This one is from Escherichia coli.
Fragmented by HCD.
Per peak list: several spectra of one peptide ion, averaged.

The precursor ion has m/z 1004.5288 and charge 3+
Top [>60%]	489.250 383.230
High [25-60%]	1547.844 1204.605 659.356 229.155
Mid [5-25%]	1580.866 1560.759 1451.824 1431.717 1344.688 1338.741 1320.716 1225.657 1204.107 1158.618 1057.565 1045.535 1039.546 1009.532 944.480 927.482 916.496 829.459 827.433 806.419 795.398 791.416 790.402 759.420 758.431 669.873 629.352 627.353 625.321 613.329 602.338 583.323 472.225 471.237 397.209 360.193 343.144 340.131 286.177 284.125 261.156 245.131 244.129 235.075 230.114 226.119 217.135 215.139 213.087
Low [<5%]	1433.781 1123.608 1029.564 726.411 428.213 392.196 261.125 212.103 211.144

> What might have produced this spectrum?
ETAAGSLTGRLPALIESGELESAVGLPMNK
Match probability: 99%

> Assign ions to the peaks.
489.250: y4
659.356: y6
261.156: y2
1338.741: b14
1057.565: b11
1045.535: y10
916.496: y9
1451.824: b15
758.431: y7
245.131: y4++
244.129: y2-NH3
284.125: b3-H2O
1158.618: y11
829.459: y8
1225.657: b13
1580.866: b16
1431.717: y14
1344.688: y13
1039.546: b11-H2O
669.873: b14++
472.225: y4-NH3
944.480: b10
602.338: y5
1560.759: y15
343.144: internal-PMN
927.482: b19++
471.237: y4-H2O
215.139: internal-LT
213.087: b2-H2O
613.329: b13++
211.144: internal-LP
1029.564: a11
392.196: y3
726.411: b15++

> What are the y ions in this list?
y2, y3, y4, y5, y6, y7, y8, y9, y10, y11, y13, y14 and y15.

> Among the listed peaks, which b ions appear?
b10, b11, b13, b14, b15, b16 and b19.

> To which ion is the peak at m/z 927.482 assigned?
Peak at m/z 927.482, assigned b19++: the first 19 residues (ETAAGSLTGRLPALIESGE), charge 2+.